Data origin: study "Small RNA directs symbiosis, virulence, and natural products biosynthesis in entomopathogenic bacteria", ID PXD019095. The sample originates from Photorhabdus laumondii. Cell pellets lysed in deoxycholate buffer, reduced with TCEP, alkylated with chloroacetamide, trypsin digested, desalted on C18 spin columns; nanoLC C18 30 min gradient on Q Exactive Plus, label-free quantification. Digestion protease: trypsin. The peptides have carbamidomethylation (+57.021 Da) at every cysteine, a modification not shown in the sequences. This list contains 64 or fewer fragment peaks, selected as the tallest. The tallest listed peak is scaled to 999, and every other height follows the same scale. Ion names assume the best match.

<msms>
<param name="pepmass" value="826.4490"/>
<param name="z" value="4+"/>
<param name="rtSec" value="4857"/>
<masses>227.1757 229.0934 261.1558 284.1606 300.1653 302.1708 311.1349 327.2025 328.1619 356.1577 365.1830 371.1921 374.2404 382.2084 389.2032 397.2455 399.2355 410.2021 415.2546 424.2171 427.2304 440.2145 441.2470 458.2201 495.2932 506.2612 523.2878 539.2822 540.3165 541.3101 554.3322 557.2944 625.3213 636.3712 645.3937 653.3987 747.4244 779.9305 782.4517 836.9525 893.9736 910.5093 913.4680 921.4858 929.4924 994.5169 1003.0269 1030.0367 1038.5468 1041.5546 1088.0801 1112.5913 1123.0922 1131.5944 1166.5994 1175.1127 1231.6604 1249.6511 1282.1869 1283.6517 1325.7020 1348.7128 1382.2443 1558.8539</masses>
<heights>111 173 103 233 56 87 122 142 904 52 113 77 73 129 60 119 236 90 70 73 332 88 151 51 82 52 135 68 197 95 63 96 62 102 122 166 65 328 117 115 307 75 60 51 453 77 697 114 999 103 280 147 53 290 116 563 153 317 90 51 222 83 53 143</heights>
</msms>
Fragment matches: 261.1558 y3 | 374.2404 y4 | 645.3937 y7 | 782.4517 y8 | 910.5093 y9 | 1112.5913 y11 | 1249.6511 y12 | 1348.7128 y13 | 1558.8539 y15 | 779.9305 y15(2+) | 836.9525 y16(2+) | 893.9736 y17(2+) | 929.4924 y18(2+) | 1003.0269 y19(2+) | 1038.5468 y20(2+) | 1088.0801 y21(2+) | 1175.1127 y23(2+) | 1231.6604 y24(2+) | 1282.1869 y25(2+) | 1325.7020 y26(2+) | 1382.2443 y27(2+) | 328.1619 b3 | 427.2304 b4 | 540.3165 b5 | 653.3987 b6 | 994.5169 y19-17(2+) | 1030.0367 y20-17(2+) | 1166.5994 y23-17(2+) | 311.1349 b3-17 | 410.2021 b4-17 | 523.2878 b5-17 | 636.3712 b6-17 | 300.1653 a3 | 399.2355 a4 | 227.1757 int LI | 229.0934 int NN | 284.1606 int IST-18 | 302.1708 int IST | 327.2025 int NVL | 389.2032 int STLS | 415.2546 int LIST | 441.2470 int NNVL
Assignment: VNNVLISTLSSVAFANNPLVHAMQHGTLLGGK (0.98)
PTMs: none
Formula: C146H240N42O43S
Calculated monoisotopic mass: 3301.7605 Da
Error: +1.9 ppm
Organism: Photorhabdus laumondii